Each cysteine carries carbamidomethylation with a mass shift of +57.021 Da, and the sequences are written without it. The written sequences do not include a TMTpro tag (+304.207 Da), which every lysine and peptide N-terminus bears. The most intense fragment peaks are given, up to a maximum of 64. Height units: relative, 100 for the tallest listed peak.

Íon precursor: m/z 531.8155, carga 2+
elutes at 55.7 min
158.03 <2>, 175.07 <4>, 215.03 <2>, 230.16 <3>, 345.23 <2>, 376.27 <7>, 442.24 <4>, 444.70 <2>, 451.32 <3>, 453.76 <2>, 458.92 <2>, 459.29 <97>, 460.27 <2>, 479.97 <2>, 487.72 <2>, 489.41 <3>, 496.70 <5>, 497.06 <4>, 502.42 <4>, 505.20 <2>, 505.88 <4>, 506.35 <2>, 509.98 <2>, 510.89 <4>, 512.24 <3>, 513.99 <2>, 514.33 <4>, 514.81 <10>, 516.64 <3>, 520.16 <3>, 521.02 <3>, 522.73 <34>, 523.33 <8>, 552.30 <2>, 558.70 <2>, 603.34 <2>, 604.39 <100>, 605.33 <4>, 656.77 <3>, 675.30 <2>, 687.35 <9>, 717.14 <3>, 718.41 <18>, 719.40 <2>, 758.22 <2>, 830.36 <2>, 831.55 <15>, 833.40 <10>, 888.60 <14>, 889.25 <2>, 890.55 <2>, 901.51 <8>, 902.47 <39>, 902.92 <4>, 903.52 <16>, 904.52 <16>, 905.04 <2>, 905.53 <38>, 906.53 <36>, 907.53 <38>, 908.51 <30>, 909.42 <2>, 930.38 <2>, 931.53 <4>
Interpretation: ALDNLGR, probability 99%
Modified residues: only the fixed ones
Monoisotopic mass: 1061.6154 Da
Mass error: +1.0 ppm
Share of listed intensity explained: 49%
From protein: Transcriptional regulator, SARP family (KY5_2827, A0A291Q8N1)
Location: 727-733
Taxon: Streptomyces formicae
Measured neutral mass: 1061.616 Da
Fragment matches: 158.03 = y1-NH3, 175.07 = y1, 215.03 = y2-NH3, 230.16 = y4++, 345.23 = y3, 376.27 = b1, 442.24 = y4-NH3, 459.29 = y4, 460.27 = y4 iso1, 489.41 = b2, 522.73 = precursor-H2O++, 604.39 = b3, 605.33 = b3 iso1, 687.35 = y6, 718.41 = b4, 719.40 = b4 iso1, 831.55 = b5, 888.60 = b6

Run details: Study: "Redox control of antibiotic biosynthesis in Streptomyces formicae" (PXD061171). Sample source (organism): Streptomyces formicae. Protein digestion was performed with trypsin. Measured on Orbitrap Eclipse (CID). Fragment m/z values are accurate only to about 0.5.